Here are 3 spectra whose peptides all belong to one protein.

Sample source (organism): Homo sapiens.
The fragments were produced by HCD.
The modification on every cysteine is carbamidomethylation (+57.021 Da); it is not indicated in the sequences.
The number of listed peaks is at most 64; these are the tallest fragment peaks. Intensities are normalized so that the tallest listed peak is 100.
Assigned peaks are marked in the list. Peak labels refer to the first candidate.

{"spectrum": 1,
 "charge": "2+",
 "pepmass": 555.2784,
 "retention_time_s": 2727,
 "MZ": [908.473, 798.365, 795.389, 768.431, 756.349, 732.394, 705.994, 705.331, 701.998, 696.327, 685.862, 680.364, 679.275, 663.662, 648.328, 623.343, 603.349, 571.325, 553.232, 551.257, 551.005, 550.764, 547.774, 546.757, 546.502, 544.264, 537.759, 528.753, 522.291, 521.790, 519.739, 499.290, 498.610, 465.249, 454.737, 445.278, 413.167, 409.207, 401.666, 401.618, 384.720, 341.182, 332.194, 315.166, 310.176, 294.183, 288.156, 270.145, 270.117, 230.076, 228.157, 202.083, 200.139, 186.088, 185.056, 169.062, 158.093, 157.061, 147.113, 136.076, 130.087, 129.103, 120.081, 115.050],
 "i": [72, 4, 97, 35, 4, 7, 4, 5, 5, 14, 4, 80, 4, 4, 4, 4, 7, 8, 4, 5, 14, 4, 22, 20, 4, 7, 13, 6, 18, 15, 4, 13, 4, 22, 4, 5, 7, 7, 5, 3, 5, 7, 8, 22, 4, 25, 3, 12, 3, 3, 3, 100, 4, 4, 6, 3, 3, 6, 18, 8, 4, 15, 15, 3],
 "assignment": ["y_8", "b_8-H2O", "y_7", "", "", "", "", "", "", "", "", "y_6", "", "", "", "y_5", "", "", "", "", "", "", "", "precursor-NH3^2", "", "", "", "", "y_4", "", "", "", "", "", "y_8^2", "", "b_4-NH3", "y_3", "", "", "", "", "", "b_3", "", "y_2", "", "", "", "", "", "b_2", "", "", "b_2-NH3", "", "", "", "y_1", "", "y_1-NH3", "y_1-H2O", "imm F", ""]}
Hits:
  SNLDGTLDFK - 99%

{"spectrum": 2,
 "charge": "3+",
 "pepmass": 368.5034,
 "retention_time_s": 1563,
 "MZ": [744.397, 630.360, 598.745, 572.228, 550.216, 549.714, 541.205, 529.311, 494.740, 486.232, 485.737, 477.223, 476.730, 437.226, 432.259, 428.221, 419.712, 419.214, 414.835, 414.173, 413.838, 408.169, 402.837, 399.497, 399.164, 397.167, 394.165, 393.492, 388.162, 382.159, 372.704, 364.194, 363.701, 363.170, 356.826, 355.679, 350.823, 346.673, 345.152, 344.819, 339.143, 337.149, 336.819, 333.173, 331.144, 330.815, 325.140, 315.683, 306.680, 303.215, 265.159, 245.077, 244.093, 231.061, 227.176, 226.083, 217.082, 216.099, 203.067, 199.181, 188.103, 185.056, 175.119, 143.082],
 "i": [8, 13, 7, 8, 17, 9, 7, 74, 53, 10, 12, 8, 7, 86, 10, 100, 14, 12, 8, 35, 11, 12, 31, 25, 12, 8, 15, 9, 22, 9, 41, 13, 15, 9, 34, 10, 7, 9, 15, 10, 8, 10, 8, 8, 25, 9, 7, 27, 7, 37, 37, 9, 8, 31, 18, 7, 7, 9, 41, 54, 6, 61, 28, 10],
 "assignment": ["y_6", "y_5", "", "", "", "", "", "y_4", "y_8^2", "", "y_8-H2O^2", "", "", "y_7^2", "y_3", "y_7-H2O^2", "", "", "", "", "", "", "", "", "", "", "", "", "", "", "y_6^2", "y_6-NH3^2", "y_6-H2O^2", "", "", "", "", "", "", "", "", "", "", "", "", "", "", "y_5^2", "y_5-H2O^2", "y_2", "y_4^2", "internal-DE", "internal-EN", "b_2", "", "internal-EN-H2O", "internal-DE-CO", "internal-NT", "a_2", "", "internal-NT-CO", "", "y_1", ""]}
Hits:
  DDENTPEKR - 99%

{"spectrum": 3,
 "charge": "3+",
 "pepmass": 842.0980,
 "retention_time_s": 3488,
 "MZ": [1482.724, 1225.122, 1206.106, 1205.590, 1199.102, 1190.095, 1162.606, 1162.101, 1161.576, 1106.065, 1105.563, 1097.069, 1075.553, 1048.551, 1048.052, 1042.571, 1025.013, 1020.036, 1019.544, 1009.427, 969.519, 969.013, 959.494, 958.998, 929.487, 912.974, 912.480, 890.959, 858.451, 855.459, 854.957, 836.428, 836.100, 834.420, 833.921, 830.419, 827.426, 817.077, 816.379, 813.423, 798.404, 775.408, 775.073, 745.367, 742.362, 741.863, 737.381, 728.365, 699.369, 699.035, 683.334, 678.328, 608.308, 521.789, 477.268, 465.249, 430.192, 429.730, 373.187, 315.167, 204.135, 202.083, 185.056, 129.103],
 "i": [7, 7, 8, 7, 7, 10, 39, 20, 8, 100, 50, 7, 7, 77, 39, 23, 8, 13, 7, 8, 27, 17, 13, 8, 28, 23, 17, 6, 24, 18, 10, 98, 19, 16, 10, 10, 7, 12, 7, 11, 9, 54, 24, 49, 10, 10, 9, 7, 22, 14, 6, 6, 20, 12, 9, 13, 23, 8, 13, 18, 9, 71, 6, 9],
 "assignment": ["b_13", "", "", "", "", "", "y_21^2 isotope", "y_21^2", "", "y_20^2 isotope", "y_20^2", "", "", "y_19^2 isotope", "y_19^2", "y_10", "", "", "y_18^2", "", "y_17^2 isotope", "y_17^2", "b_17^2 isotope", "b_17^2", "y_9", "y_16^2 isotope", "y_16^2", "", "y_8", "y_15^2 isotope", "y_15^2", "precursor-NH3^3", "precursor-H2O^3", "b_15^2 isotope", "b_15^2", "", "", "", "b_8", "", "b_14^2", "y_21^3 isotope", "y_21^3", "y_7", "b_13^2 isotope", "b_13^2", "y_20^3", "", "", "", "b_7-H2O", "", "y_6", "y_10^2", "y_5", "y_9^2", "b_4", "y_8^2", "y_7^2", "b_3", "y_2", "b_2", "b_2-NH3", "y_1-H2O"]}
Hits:
  SNLDGTLDFKEYVIALHMTTAGK - 99%

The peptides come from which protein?
Recoverin (RCVRN, P35243).

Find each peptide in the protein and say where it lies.
SNLDGTLDFK (75-84), SNLDGTLDFKEYVIALHMTTAGK (75-97), DDENTPEKR (143-151).

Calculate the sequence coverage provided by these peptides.
16%, that is 32 of 200 residues.